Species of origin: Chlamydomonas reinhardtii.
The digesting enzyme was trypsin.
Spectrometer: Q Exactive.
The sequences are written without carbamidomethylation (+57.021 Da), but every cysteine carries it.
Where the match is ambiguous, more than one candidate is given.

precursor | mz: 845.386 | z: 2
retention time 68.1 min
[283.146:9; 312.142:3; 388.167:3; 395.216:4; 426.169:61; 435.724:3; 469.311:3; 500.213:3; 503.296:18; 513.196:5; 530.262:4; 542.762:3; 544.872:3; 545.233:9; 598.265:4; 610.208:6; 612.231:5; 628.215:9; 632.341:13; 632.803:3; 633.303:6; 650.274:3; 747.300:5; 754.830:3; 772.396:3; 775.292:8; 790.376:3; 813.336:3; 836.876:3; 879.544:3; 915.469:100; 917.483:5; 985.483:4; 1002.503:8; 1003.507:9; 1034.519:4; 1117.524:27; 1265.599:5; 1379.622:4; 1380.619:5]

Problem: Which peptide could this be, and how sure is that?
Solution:
* YFDFN(+0.98)SPWETLNR	firm

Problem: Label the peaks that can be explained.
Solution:
m/z 915.469: y7
m/z 426.169: b3
m/z 1117.524: y9
m/z 503.296: y4
m/z 632.341: y5
m/z 1003.507: y8 13C
m/z 283.146: a2
m/z 775.292: b6
m/z 1002.503: y8
m/z 747.300: a6
m/z 1380.619: y11 13C
m/z 985.483: y8-17
m/z 1379.622: y11
m/z 530.262: int. WETL
m/z 500.213: int. SPWE
m/z 836.876: p-17^2
m/z 632.803: y10^2

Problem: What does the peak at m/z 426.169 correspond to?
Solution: The m/z 426.169 peak is b3, meaning the first 3 residues (YFD), charge 1+.

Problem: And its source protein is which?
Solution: NADH:ubiquinone oxidoreductase 30kDa subunit domain-containing protein (CHLRE_07g327400v5, A8IHL3), residues 270 to 282 (other genes whose proteins hold it: 1).

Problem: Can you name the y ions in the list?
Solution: y4, y5, y7, y8, y9, y10 and y11.

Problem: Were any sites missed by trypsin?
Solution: Zero missed sites.